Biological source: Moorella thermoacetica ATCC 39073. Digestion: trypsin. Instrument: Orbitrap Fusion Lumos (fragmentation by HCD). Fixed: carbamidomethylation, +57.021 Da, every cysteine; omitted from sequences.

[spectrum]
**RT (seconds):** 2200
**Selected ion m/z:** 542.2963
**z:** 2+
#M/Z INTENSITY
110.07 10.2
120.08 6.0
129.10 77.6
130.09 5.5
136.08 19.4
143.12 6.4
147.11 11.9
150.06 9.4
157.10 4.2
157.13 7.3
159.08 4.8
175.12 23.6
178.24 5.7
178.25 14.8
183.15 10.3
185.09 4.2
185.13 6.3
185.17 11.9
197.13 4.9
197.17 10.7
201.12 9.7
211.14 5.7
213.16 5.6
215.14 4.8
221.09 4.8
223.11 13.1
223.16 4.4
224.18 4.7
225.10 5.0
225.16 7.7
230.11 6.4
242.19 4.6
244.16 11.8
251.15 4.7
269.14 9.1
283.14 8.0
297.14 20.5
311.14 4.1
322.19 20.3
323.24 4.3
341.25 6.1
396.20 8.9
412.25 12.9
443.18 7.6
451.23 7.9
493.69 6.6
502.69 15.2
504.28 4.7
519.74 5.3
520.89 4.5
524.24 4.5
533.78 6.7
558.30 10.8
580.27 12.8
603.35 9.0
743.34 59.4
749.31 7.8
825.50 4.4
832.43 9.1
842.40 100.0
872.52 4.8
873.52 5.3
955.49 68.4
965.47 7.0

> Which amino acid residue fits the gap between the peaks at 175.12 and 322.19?
The gap amounts to 147.07; the matching residue is phenylalanine (F) at residue mass 147.07.

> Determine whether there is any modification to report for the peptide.
The answer is no.

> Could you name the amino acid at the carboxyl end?
Residue: arginine (R).

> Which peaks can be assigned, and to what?
  175.12 y1
  322.19 y2
  451.23 y3
  580.27 y4
  743.34 y5
  842.40 y6
  955.49 y7
  242.19 b2
  341.25 b3
  224.18 b2-H2O
  225.16 b2-NH3
  323.24 b3-H2O
  533.78 parent-NH3^2
  185.17 int. LV-CO
  213.16 int. LV
  120.08 imm(F)
  136.08 imm(Y)

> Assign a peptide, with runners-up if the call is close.
1) KLVYEEFR (prob. 0.99)

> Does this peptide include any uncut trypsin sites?
The number of missed sites is 1: after K1.

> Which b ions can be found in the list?
b2 and b3.